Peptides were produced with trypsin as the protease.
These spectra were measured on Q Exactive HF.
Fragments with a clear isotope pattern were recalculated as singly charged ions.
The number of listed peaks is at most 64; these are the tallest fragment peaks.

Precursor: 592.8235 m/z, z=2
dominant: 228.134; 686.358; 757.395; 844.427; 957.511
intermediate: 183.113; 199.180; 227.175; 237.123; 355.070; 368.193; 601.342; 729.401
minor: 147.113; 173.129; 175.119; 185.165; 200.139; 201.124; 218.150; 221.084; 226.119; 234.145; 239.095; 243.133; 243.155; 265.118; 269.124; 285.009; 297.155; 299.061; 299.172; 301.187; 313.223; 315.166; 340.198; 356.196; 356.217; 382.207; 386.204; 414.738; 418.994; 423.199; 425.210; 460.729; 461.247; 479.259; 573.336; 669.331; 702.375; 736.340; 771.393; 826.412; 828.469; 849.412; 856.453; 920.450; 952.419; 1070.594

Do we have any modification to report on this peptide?
Nope.

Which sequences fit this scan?
AGVISAPQSQAR (high)

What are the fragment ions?
173.129 (int. IS-28) | 175.119 (y1) | 183.113 (int. IS-18) | 200.139 (a3) | 201.124 (int. IS) | 226.119 (int. PQ) | 228.134 (b3) | 297.155 (int. APQ) | 461.247 (y4) | 479.259 (y9^2) | 669.331 (y6-17) | 686.358 (y6) | 757.395 (y7) | 826.412 (y8-18) | 844.427 (y8) | 957.511 (y9)

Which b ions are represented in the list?
b3.

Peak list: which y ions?
y1, y4, y6, y7, y8 and y9.

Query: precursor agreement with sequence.
The mass error is +1.3 ppm, as the calculated m/z is 592.8227.